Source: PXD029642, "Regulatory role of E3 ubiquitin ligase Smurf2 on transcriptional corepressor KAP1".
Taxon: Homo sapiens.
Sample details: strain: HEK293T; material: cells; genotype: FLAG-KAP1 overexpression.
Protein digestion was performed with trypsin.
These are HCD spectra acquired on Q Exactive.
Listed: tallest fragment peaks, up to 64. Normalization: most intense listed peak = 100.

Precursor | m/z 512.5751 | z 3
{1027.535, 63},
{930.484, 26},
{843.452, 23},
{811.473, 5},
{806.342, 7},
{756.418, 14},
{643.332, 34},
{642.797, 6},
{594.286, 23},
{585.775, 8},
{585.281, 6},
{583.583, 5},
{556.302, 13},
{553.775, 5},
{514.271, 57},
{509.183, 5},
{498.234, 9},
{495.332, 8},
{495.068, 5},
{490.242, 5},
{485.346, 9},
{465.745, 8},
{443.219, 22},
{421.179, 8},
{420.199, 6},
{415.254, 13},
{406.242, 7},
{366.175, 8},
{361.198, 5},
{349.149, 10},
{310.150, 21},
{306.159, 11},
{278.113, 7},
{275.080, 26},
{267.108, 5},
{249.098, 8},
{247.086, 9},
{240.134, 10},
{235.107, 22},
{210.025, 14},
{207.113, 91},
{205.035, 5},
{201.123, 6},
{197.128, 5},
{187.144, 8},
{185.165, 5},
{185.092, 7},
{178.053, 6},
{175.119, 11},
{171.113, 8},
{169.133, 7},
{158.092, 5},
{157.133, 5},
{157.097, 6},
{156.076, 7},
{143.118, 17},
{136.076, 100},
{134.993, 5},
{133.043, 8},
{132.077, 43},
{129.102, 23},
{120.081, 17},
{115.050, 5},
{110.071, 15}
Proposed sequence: AYNC[Carbamidomethyl]PSSLSIHMR - 0.99
Modified residues: carbamidomethylation on C4; Error: +0.9 ppm; Explained intensity: 66%; Species: Homo sapiens; Neutral mass: 1534.703 Da
Fragment annotation: 175.119 [y1] | 306.159 [y2] | 443.219 [y3] | 556.302 [y4] | 643.332 [y5] | 756.418 [y6] | 843.452 [y7] | 930.484 [y8] | 465.745 [y8^2] | 1027.535 [y9] | 514.271 [y9^2] | 594.286 [y10^2] | 235.107 [b2] | 349.149 [b3] | 509.183 [b4] | 158.092 [y1-NH3] | 585.281 [y10-H2O^2] | 585.775 [y10-NH3^2] | 642.797 [y11-NH3^2] | 207.113 [a2] | 157.097 [int PS-CO] | 185.092 [int PS] | 201.123 [int SL] | 247.086 [int NC[Carbamidomethyl]-CO] | 275.080 [int NC[Carbamidomethyl]] | 278.113 [int YN] | 110.071 [imm(H)] | 133.043 [imm(C(cam))] | 136.076 [imm(Y)]